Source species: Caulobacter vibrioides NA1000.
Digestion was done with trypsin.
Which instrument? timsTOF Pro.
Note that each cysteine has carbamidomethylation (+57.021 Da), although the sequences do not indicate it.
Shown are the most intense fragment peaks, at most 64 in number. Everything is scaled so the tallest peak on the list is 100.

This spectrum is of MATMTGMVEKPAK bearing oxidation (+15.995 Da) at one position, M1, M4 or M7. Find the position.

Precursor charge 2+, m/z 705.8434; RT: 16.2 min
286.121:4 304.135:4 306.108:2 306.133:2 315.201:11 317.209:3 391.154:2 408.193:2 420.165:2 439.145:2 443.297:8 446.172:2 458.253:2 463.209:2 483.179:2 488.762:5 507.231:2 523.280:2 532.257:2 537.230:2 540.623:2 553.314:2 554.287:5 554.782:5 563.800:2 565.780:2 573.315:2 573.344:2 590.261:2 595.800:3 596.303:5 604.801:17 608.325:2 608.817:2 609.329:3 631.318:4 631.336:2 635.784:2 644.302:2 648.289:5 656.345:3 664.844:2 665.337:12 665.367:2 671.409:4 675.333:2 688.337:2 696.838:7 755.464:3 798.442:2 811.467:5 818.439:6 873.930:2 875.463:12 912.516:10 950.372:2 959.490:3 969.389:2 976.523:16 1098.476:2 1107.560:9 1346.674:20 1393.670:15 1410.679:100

The assignment to M7 agrees with y(7) at 818.439, y(8) at 875.463 and y(9) at 976.523, while the assignment to M4 does not. The ions y(11)++ at 604.801, y(8) at 875.463 and y(9) at 976.523 fit M7 and not M1. The peptide is MATMTGM[Oxidation]VEKPAK, with the modification on M7.

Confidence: almost certain
Labelled peaks: b(3)-H2O (286.121); b(3) (304.135); y(3) (315.201); y(4) (443.297); y(9)++ (488.762); y(10)++ (554.287); y(11)-H2O++ (595.800); y(11)-NH3++ (596.303); y(11)++ (604.801); y(12)-H2O++ (631.318); y(6) (671.409); prec-H2O++ (696.838); y(8)-CH4SO (811.467); y(7) (818.439); y(8) (875.463); y(9)-CH4SO (912.516); b(9)-H2O (950.372); y(9)-NH3 (959.490); y(9) (976.523); y(10) (1107.560); prec (1410.679)